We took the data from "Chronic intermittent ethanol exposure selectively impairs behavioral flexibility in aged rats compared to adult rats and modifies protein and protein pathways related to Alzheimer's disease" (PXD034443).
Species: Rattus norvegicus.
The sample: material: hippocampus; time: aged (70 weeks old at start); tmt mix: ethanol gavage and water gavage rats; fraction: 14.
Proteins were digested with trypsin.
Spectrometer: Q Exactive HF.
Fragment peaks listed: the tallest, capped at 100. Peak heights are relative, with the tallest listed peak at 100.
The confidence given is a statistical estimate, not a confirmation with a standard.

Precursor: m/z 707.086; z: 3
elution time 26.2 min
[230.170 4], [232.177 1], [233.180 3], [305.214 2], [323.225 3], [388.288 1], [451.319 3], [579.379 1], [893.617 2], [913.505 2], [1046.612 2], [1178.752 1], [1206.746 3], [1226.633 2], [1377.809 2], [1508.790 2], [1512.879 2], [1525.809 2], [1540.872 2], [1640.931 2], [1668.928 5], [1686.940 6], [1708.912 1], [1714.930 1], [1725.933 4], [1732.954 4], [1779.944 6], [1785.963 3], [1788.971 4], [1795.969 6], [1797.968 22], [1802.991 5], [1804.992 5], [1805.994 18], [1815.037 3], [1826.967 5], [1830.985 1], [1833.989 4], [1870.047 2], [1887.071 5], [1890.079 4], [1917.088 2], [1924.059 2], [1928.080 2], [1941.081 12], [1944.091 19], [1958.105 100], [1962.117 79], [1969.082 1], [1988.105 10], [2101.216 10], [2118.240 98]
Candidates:
- [+304.2071]-K[+304.2071]RPSEGNYQK[+304.2071], 90%
Backbone bonds with an ion: 5 of 9 | Organism: Rattus norvegicus | Observed mass: 2118.236 Da | Order not shown by the fragments: K1-R2, P3-E5, G6-N7
Explained peaks:
1668.928: b9
451.319: y1
1206.746: b5
305.214: cleaved tag
1226.633: y8
893.617: b2
1540.872: b8
1377.809: b7
1640.931: a9
1512.879: a8
913.505: y5
579.379: y2
1178.752: a5